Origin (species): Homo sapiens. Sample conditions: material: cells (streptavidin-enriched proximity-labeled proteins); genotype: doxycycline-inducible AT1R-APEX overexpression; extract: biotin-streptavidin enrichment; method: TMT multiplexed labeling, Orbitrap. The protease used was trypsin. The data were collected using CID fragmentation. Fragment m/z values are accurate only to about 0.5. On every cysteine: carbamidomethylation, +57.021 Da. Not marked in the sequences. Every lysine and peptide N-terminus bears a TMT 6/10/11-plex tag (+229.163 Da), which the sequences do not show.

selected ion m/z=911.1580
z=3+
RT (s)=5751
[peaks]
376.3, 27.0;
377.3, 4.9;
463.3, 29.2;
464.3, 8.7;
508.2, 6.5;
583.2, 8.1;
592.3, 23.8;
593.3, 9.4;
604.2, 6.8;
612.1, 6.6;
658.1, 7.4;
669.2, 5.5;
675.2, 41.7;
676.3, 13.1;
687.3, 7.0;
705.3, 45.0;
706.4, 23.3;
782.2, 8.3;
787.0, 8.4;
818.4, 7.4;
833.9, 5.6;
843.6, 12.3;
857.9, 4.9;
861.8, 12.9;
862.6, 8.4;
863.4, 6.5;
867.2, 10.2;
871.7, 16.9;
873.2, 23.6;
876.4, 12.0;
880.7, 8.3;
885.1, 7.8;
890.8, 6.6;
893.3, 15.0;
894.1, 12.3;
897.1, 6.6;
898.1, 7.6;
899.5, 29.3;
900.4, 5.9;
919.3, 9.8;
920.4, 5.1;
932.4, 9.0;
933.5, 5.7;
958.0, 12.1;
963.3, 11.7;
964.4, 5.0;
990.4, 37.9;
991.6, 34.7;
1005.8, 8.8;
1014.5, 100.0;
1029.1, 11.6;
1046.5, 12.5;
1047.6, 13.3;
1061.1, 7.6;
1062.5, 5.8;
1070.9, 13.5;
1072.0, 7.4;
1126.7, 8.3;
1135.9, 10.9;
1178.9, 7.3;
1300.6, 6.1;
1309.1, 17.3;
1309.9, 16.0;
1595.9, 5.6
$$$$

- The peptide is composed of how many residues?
  21 amino acid residues.

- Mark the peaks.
  y_1 +K 376.3, y_2 +S 463.3, y_3 +E 592.3, y_4 +L 705.3, y_5 +I 818.4, y_6 +N 932.4, y_7 +N 1046.5, y_13++ 871.7, y_16++ +PFA 1029.1, b_4 604.2, b_5 +A 675.2, b_7 +PF 919.3, b_8 +A 990.4, b_13++ 787.0, b_14++ +I 843.6, b_17++ +NNI 1014.5, b_18++ +L 1070.9, y_4-H2O 687.3, y_14-H2O++ 898.1, y_1 isotope 377.3, y_2 isotope 464.3, y_3 isotope 593.3, b_5 isotope 676.3, y_4 isotope 706.4, b_7 isotope 920.4, y_6 isotope 933.5

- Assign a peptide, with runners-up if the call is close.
  DTGTAPFAPNLEEINNILESK (99%)